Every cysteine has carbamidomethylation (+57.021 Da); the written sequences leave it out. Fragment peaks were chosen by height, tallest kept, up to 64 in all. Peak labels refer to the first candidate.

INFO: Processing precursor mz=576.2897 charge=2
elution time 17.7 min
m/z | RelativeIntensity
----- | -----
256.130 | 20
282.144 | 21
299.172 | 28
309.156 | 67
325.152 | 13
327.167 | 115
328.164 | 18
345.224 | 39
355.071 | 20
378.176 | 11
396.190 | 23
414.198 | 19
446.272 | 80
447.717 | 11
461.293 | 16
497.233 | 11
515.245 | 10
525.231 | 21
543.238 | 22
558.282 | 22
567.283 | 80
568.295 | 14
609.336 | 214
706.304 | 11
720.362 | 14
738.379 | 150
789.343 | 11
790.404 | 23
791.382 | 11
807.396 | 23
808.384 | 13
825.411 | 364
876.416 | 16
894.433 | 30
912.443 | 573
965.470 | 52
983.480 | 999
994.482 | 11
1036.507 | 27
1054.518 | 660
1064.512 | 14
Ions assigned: a4 (299.172) | b4-H2O (309.156) | b4 (327.167) | y3 (345.224) | b5-H2O (396.190) | b5 (414.198) | y4 (446.272) | y8-H2O^2 (447.717) | a6 (515.245) | b6-H2O (525.231) | b6 (543.238) | precursor-H2O^2 (567.283) | y5 (609.336) | b7 (706.304) | y6-H2O (720.362) | y6 (738.379) | b8-H2O (789.343) | y7-H2O (807.396) | y7-NH3 (808.384) | y7 (825.411) | y8-H2O (894.433) | y8 (912.443) | y9-H2O (965.470) | y9 (983.480) | y10-H2O (1036.507) | y10 (1054.518)
Top candidate: PAASSEYTVAR, probability 0.99
Modified residues: none
Bond coverage: 8 of 10
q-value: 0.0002
Precursor neutral mass: 1150.565 Da
Specificity: one end was not made by the enzyme
Order taken from the database: V9-R11

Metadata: Taxonomy: Myxococcus xanthus DK 1622. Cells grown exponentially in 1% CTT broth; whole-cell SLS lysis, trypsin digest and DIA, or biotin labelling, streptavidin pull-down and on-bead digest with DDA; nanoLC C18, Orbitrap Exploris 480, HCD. Recorded for this sample: strain: DK1622 background; material: cells. Enzyme: trypsin. The spectra come from Orbitrap Exploris 480, and fragmentation was by HCD.